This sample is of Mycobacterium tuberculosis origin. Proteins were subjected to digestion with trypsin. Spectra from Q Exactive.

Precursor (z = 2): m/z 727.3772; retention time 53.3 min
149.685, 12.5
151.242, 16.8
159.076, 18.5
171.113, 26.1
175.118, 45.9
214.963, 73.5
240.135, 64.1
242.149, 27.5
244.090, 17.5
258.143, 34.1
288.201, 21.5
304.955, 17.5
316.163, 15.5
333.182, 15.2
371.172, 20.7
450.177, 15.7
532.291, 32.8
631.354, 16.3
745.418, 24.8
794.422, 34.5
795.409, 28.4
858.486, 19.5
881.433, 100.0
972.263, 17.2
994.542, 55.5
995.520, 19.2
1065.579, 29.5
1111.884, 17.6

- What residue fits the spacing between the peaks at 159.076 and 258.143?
  The interval measures 99.067 and matches valine (V), residue mass 99.068.

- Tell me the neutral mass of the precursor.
  In daltons, 1452.740, from (m/z − 1.00728) × 2.

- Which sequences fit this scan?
  ASVMALSYVAQSAR
P(correct): 99%
Other candidates: -

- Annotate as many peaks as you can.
  159.076 [b2], 171.113 [internal VA], 175.118 [y1], 240.135 [b3-18], 258.143 [b3], 316.163 [y3-17], 333.182 [y3], 371.172 [b4-18], 532.291 [y5], 631.354 [y6], 794.422 [y7], 881.433 [y8], 994.542 [y9], 1065.579 [y10]

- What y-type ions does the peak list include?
  y1, y3, y5, y6, y7, y8, y9 and y10.

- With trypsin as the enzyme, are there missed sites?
  No missed cleavages.

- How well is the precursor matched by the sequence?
  m/z calculated: 727.3770. Resulting error: +0.2 ppm.

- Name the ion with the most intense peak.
  The annotation at m/z 881.433 is y8, which stands for the last 8 residues (SYVAQSAR), charge 1+.